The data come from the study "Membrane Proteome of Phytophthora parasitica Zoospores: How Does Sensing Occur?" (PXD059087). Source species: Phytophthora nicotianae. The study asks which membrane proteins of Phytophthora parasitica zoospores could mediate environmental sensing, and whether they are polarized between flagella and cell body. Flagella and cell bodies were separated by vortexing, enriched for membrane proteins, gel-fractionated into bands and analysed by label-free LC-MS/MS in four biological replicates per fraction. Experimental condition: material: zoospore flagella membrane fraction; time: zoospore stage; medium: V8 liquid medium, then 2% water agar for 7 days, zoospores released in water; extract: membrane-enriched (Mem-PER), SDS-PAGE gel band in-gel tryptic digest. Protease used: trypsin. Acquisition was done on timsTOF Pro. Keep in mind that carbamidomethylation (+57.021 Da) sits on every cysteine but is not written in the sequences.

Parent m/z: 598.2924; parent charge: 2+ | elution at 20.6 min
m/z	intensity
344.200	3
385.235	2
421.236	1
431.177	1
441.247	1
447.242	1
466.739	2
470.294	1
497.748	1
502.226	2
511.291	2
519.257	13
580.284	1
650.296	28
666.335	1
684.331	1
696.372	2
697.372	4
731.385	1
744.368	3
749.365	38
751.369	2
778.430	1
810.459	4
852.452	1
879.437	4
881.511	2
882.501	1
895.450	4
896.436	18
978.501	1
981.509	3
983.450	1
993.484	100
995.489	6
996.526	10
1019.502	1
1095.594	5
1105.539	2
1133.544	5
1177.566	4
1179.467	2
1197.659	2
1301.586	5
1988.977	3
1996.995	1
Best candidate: TTPFVMAEGSR
Reliability: almost certain
Modifications: none
Chemical formula: C51H82N14O17S
Mass error: -0.1 ppm
Matched intensity: 67%
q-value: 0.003
Order not shown by the fragments: A7-R11
Fragment matches: y9 = 993.484 | y7 = 749.365 | y6 = 650.296 | y8 = 896.436 | y5 = 519.257 | internal PFV = 344.200 | y5-NH3 = 502.226